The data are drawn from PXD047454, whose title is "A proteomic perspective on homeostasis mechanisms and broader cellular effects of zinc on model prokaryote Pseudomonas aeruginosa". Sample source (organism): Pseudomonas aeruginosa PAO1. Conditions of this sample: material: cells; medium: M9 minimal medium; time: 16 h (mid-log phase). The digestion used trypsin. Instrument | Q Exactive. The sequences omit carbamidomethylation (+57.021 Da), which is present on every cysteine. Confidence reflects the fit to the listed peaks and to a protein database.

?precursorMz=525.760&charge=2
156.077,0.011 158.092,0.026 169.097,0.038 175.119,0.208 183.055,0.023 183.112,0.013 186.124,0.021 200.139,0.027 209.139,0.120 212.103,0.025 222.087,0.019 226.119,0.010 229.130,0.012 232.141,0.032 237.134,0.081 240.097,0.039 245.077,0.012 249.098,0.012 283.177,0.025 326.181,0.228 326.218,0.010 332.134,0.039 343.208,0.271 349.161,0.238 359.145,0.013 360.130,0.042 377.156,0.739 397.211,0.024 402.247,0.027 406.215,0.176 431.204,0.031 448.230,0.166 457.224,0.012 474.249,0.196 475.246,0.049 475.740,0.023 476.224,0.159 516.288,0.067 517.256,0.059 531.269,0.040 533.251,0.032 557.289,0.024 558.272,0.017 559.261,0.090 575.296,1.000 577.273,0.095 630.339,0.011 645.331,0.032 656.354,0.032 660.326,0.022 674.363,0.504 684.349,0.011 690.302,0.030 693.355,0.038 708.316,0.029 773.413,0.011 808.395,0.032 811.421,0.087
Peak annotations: y1 +R 175.119, y3 +PA 343.208, y4 +M 474.249, y5 +T 575.296, y6 +V 674.363, y7 +H 811.421, y7²⁺ 406.215, b2 +[Gln->pyro-Glu]-QQ 240.097, b3 +H 377.156, b4 +V 476.224, b5 +T 577.273, b6 +M 708.316, y1-NH3 158.092, y2-NH3 229.130, y3-NH3 326.181, y4-NH3 457.224, y5-H2O 557.289, y5-NH3 558.272, y6-H2O 656.354, y7-H2O²⁺ 397.211, b2-H2O 222.087, b3-H2O 359.145, b3-NH3 360.130, b5-H2O 559.261, b6-H2O 690.302, a2 212.103, a3 349.161, a4 448.230, internal PA 169.097, internal HV-CO 209.139, internal HV 237.134
Matches: {"[Gln->pyro-Glu]-QQHVTMPAR": "firm, 99%"}
PTMs: cyclisation to pyroglutamate on the N-terminus; Formula: C44H71N15O13S; Cleavages seen: 6 of 8; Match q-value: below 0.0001; Protein match: Glutamine synthetase (glnA, Q9HU65); Protein positions: 28-36; Measured neutral mass: 1049.505 Da; Order not shown by the fragments: Q1-Q2, P7-A8